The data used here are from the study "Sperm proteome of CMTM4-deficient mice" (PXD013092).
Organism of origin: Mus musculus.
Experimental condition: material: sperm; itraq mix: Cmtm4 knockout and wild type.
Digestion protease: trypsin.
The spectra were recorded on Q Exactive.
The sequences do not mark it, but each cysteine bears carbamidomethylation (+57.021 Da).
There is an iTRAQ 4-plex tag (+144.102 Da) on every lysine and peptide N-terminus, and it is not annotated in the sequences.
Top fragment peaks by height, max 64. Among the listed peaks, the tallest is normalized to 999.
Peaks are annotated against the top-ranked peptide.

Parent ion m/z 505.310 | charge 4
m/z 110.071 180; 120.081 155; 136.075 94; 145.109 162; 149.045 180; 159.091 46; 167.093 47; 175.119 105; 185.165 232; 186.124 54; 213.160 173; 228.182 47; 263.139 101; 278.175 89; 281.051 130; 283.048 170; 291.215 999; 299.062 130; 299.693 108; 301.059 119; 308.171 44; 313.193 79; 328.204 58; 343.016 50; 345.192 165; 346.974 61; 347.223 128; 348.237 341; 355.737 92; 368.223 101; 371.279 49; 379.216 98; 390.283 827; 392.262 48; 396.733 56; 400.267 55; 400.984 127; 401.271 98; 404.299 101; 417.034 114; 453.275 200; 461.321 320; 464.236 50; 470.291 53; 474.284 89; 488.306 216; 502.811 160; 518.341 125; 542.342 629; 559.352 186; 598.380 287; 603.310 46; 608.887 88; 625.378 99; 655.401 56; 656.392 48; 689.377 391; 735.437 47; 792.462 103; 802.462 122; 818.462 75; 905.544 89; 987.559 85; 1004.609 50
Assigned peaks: {"y1": 291.215, "y2": 348.237, "y3": 461.321, "y4": 598.380, "y4^2": 299.693, "y5": 735.437, "y5^2": 368.223, "y6": 792.462, "y6^2": 396.733, "y7": 905.544, "y7^2": 453.275, "y8": 1004.609, "y8^2": 502.811, "y9^2": 559.352, "y10^2": 608.887, "b2": 371.279, "b4": 542.342, "b5": 689.377, "b6": 802.462, "b5-CH4SO": 625.378, "IV-CO internal": 185.165, "IV internal": 213.160, "LGH internal": 308.171, "imm H": 110.071, "tag ion": 145.109}
Sequence: LLGNM[Oxidation]IVIVLGHHLGK (prob. 99%)
PTMs: oxidation on M5; Molecular formula: C87[13C]6H160N24[15N]2O21S; Share of listed intensity explained: 54%; Bonds covered: 13 of 15; Order taken from the database: L1-L2, G3-N4